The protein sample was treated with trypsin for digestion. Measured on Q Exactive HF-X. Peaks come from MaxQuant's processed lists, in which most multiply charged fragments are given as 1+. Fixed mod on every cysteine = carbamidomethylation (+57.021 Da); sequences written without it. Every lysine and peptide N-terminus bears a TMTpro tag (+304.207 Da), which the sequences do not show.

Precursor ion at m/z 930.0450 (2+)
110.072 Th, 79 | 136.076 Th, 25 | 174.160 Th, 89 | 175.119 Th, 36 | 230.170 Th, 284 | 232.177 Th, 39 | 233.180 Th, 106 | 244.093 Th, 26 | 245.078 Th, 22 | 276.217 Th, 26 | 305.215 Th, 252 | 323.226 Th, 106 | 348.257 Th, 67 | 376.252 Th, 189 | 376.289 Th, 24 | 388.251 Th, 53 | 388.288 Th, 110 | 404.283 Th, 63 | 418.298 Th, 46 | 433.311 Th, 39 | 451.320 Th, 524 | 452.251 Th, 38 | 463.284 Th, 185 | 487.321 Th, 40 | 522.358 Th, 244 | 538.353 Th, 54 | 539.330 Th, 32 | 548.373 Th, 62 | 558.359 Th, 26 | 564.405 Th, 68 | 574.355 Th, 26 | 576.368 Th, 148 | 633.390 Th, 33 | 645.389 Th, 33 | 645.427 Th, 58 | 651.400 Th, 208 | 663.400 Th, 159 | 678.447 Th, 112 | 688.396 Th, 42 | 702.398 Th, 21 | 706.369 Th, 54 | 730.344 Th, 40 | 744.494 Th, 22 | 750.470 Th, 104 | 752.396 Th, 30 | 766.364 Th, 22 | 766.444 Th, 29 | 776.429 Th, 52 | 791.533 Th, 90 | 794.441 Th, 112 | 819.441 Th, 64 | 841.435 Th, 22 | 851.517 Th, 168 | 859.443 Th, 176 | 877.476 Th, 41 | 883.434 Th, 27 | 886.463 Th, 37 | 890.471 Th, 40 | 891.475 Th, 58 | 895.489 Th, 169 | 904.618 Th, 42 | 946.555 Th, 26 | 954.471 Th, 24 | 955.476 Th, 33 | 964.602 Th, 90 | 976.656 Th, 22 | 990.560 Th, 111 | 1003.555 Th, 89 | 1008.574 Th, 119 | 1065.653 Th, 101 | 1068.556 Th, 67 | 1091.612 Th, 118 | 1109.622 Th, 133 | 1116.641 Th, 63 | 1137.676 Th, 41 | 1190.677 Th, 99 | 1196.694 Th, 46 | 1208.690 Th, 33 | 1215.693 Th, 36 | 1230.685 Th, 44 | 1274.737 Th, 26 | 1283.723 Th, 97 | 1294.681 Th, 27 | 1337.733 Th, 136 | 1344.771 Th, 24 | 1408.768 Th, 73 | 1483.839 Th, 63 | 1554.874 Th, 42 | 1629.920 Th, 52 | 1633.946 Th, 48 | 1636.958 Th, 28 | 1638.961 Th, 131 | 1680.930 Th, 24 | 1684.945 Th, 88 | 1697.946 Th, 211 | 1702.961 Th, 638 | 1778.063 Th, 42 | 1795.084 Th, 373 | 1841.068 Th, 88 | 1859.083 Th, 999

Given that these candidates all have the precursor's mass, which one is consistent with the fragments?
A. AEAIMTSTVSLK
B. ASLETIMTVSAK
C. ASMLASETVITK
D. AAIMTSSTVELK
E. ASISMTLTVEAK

Option: E; peptide: ASISMTLTVEAK. How many b and y ions does each candidate match? 5 for A, 9 for B, 6 for C, 5 for D and 21 for E.

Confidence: 99%
Peak identities: 305.22 is whole tag, 348.26 is a1, 376.25 is b1, 433.31 is y1-H2O, 451.32 is y1, 463.28 is b2, 522.36 is y2, 548.37 is a3, 558.36 is b3-H2O, 576.37 is b3, 633.39 is y3-H2O, 645.39 is b4-H2O, 651.40 is y3, 663.40 is b4, 750.47 is y4, 766.44 is a5, 776.43 is b5-H2O, 794.44 is b5, 851.52 is y5, 877.48 is b6-H2O, 895.49 is b6, 964.60 is y6, 990.56 is b7-H2O, 1008.57 is b7, 1065.65 is y7, 1091.61 is b8-H2O, 1109.62 is b8, 1190.68 is b9-H2O, 1196.69 is y8, 1208.69 is b9, 1283.72 is y9, 1337.73 is b10, 1408.77 is b11, 1483.84 is y11, 1859.08 is p